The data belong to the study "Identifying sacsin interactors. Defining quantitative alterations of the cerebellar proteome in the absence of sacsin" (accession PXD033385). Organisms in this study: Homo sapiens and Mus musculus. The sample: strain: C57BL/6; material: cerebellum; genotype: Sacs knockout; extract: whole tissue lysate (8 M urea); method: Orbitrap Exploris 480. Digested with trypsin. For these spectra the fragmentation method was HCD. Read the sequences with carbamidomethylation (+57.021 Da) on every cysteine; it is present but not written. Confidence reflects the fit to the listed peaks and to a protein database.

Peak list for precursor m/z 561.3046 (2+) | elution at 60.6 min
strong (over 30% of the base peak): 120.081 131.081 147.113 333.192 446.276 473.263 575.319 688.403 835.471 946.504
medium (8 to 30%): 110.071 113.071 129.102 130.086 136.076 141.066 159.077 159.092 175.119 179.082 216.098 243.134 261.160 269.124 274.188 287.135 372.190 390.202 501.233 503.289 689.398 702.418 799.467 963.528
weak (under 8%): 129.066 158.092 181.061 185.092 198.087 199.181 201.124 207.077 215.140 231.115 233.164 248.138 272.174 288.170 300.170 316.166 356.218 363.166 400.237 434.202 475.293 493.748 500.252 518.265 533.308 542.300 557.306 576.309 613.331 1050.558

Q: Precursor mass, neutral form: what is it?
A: Mass (neutral) 1120.595 Da, computed as (m/z − 1.00728) × 2.

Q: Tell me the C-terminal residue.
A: It is lysine (K).

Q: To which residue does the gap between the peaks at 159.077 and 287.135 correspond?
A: The two peaks differ by 128.058; this matches glutamine (Q), residue mass 128.059.

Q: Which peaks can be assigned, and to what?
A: y1 +K at 147.11, y2 +W at 333.19, y3 +I at 446.28, y4 +E at 575.32, y5 +L at 688.40, y6 +F at 835.47, y7 +Q at 963.53, y8 +S at 1050.56, b2 +AS at 159.08, b3 +Q at 287.14, b4 +F at 434.20, y1-18 at 129.10, y1-17 at 130.09, y2-17 at 316.17, y4-18 at 557.31, y7-17 at 946.50, y7-18^2+ at 473.26, b2-18 at 141.07, b3-18 at 269.12, a2 at 131.08, internal SQ-18 at 198.09, internal LE-28 at 215.14, internal SQ at 216.10, internal FL-28 at 233.16, internal LE at 243.13, internal FL at 261.16, internal IW-28 at 272.17, internal IW at 300.17, internal LEI at 356.22, internal SQF at 363.17, internal FLE-18 at 372.19, internal FLE at 390.20, internal FLEI at 503.29, internal LEIW at 542.30, Imm-F at 120.08, Imm-W at 159.09

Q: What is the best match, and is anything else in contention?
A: ASQFLEIWK
Chance of being right: 99%

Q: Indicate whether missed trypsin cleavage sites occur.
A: No missed cleavages.